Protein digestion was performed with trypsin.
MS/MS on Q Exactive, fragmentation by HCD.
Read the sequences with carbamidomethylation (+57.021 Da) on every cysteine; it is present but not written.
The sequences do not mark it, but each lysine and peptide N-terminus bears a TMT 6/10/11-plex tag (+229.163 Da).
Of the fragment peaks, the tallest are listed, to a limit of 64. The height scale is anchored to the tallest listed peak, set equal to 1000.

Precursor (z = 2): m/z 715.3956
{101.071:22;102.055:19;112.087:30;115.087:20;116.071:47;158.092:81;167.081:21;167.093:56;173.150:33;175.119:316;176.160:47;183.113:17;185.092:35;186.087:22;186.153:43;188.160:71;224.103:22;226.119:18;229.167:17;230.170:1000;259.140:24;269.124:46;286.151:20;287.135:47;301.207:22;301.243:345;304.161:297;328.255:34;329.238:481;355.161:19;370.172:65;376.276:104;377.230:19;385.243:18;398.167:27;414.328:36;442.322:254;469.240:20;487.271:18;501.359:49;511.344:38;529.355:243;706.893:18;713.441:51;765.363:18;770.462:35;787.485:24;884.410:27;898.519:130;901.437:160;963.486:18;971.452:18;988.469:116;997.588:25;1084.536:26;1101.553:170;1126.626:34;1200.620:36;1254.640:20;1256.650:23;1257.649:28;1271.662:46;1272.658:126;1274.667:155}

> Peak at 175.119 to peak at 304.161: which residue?
The difference is 129.042, which corresponds to glutamate (E), residue mass 129.043.

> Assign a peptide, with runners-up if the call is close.
- VLSPSGQVEER | 99%

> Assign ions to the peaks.
230.17  whole tag
329.24  b(1)
301.24  a(1)
175.12  y(1)
304.16  y(2)
442.32  b(2)
529.36  b(3)
1101.55  y(10)
901.44  y(8)
898.52  b(7)
988.47  y(9)
158.09  y(1)-NH3
370.17  int. PSGQ
713.44  b(5)
501.36  a(3)
287.14  y(2)-NH3
511.34  b(3)-H2O
414.33  a(2)
770.46  b(6)
185.09  int. SP
1126.63  b(9)
112.09  Imm-R-NH3
884.41  y(8)-NH3
1084.54  y(10)-NH3
997.59  b(8)
101.07  Imm-Q
186.09  int. GQ
167.08  int. SP-H2O
286.15  y(2)-H2O
469.24  int. PSGQV
102.06  Imm-E
971.45  y(9)-NH3